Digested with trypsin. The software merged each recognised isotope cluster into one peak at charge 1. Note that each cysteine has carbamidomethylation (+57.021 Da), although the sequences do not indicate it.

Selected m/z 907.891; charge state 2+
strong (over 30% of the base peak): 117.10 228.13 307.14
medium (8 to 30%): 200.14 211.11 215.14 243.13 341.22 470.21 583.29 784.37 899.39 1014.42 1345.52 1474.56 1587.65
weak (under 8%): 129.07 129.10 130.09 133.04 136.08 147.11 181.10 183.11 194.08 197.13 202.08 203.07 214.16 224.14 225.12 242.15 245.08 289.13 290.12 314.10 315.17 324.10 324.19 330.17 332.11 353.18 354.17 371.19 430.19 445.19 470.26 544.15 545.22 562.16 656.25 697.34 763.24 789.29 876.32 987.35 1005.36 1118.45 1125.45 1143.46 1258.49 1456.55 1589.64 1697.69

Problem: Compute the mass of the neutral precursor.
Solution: (m/z − 1.00728) × 2 = 1813.767 Da.

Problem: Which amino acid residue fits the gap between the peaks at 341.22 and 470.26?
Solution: The residue mass of glutamate (E) is 129.04, which matches the gap of 129.04.

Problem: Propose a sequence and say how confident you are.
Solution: VQLESDEDDSNLYCK
Estimated confidence: 0.99

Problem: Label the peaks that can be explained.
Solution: b2 228.13, y2 307.14, b2-17 211.11, y3 470.21, y11 1345.52, b3 341.22, y6 784.37, y13 1587.65, y12 1474.56, int(LE) 243.13, y4 583.29, y8 1014.42, int(LE-28) 215.14, y7 899.39, a2 200.14, y9 1143.46, y10 1258.49, y1 147.11, int(QL-28) 214.16, y5 697.34, y12-18 1456.55, imm Y 136.08, int(YC) 324.10, y1-18 129.10, int(QL) 242.15, int(LE-18) 225.12, int(QLE) 371.19, y2-18 289.13, y14-18 1697.69, y1-17 130.09, y9-18 1125.45, int(DE) 245.08, y2-17 290.12, int(SNL) 315.17, imm C(cam) 133.04, int(LES) 330.17, int(SD) 203.07, int(ESD) 332.11, int(ESD-18) 314.10, b10 1118.45, int(DSNL) 430.19, int(LESD) 445.19, b3-17 324.19, b4 470.26, int(QLE-18) 353.18, int(SN) 202.08

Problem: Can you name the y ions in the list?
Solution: y1, y2, y3, y4, y5, y6, y7, y8, y9, y10, y11, y12 and y13.